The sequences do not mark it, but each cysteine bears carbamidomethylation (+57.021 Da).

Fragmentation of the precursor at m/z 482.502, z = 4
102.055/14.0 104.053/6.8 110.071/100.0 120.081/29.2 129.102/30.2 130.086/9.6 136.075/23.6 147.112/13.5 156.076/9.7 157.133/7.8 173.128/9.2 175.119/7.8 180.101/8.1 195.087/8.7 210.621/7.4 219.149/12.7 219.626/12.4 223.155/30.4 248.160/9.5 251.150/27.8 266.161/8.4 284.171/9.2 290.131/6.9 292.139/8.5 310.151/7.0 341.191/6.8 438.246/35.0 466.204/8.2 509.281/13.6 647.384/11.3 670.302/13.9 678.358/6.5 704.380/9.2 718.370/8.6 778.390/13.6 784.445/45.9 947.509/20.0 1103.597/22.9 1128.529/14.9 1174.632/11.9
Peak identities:
mz,ion
102.055,Imm-E
110.071,Imm-H
129.102,y(1)-H2O
130.086,y(1)-NH3
136.075,Imm-Y
147.112,y(1)
195.087,int. GH
219.626,y(4)(2+)
223.155,a(2)
251.150,b(2)
266.161,y(2)-H2O
284.171,y(2)
292.139,int. PGH
341.191,y(3)
438.246,y(4)
509.281,y(5)
647.384,b(6)
784.445,b(7)
947.509,b(8)
1103.597,b(10)
1174.632,b(11)
Top candidate: HITVPVHYVGAEDAPGHK
Est. probability: 0.99
PTMs: none | Intensity explained: 70% | Bond coverage: 11 of 17 | Cleavage: one end was not made by the enzyme | Order not fixed by the main ion series: H1-I2, T3-V6, V9-G10, E12-D13

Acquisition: Digestion enzyme: trypsin. Acquisition was done on Q Exactive. Processing: isotope clusters collapsed and converted to charge 1; other peaks left as measured.